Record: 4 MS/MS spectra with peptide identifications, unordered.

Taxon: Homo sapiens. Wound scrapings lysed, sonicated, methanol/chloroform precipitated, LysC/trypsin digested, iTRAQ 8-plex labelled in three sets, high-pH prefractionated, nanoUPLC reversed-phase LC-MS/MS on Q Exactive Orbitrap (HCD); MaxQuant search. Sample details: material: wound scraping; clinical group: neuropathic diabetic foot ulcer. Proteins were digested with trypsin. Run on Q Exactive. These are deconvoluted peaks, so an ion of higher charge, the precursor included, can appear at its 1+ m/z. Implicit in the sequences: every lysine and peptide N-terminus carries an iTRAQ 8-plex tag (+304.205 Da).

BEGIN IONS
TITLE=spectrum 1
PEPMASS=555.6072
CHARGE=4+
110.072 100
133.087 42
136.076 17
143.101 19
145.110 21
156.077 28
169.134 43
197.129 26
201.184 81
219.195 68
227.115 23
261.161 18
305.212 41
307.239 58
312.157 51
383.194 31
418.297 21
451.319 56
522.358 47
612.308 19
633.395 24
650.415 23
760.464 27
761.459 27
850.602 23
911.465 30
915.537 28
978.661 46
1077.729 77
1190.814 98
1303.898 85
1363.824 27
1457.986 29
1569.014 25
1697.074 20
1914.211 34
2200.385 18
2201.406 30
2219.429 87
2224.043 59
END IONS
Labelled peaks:
- 451.319: y(1)
- 522.358: y(2)
- 650.415: y(3)
- 915.537: y(5)
- 418.297: b(1)
- 850.602: b(2)
- 978.661: b(3)
- 1077.729: b(4)
- 1190.814: b(5)
- 1303.898: b(6)
- 1569.014: b(8)
- 1697.074: b(9)
- 633.395: y(3)-NH3
- 760.464: y(4)-H2O
- 110.072: Imm-H
- 305.212: whole tag
- 761.459: y(4)-H2O iso1
Match: LKQVLLHQQAK selected as M+1
Probability correct: 99%

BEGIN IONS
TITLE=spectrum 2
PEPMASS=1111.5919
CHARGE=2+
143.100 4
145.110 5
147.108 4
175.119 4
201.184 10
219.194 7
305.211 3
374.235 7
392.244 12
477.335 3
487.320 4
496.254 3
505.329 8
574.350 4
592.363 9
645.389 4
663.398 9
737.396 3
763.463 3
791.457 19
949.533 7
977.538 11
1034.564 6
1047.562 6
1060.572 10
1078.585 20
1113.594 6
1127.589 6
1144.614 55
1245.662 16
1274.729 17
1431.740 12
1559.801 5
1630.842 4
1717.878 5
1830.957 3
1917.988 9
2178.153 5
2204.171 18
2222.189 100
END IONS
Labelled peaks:
- 175.119: y(1)
- 496.254: y(4)
- 737.396: y(6)
- 1047.562: y(9)
- 1144.614: y(10)
- 1245.662: y(11)
- 1431.740: y(12)
- 1559.801: y(13)
- 1630.842: y(14)
- 1717.878: y(15)
- 1830.957: y(16)
- 392.244: b(1)
- 505.329: b(2)
- 592.363: b(3)
- 663.398: b(4)
- 791.457: b(5)
- 977.538: b(6)
- 1078.585: b(7)
- 1127.589: y(10)-NH3
- 487.320: b(2)-H2O
- 574.350: b(3)-H2O
- 645.389: b(4)-H2O
- 1060.572: b(7)-H2O
- 477.335: a(2)
- 763.463: a(5)
- 949.533: a(6)
- 2222.189: parent
- 305.211: whole tag
Match: SLSAQWTPPNVQLTGYR
Probability correct: 99%
Precursor error: -4.8 ppm

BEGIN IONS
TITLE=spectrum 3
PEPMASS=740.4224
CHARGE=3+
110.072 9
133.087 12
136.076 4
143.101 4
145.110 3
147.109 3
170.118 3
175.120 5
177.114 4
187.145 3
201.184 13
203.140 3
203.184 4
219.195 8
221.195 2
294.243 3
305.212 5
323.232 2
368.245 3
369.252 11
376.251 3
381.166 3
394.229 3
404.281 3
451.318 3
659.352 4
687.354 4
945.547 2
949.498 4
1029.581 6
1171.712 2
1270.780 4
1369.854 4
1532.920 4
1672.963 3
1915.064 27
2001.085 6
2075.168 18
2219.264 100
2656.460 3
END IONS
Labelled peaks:
- 175.120: y(1)
- 687.354: y(5)
- 949.498: y(7)
- 945.547: b(7)
- 1171.712: b(9)
- 1270.780: b(10)
- 1369.854: b(11)
- 1532.920: b(12)
- 2219.264: parent
- 136.076: Imm-Y
- 305.212: whole tag
Match: GGEALGRLLVVYPWTQR
Probability correct: 90%
Precursor error: -3.4 ppm

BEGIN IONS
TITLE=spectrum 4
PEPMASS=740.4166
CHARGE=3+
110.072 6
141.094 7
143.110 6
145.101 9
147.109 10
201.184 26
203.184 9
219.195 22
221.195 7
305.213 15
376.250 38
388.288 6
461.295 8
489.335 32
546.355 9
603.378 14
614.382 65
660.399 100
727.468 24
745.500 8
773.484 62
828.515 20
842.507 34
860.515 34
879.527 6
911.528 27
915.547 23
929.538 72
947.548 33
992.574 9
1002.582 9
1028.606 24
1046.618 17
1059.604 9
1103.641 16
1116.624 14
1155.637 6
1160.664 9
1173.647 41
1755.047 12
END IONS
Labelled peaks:
- 614.382: y(2)
- 727.468: y(3)
- 828.515: y(4)
- 915.547: y(5)
- 1002.582: y(6)
- 1059.604: y(7)
- 1116.624: y(8)
- 1173.647: y(9)
- 376.250: b(1)
- 489.335: b(2)
- 546.355: b(3)
- 603.378: b(4)
- 660.399: b(5)
- 773.484: b(6)
- 860.515: b(7)
- 947.548: b(8)
- 1046.618: b(9)
- 1103.641: b(10)
- 1160.664: b(11)
- 1155.637: y(9)-H2O
- 842.507: b(7)-H2O
- 929.538: b(8)-H2O
- 1028.606: b(9)-H2O
- 305.213: whole tag
Match: AIGGGLSSVGGGSSTIKY
Probability correct: 99%
Precursor error: -6.3 ppm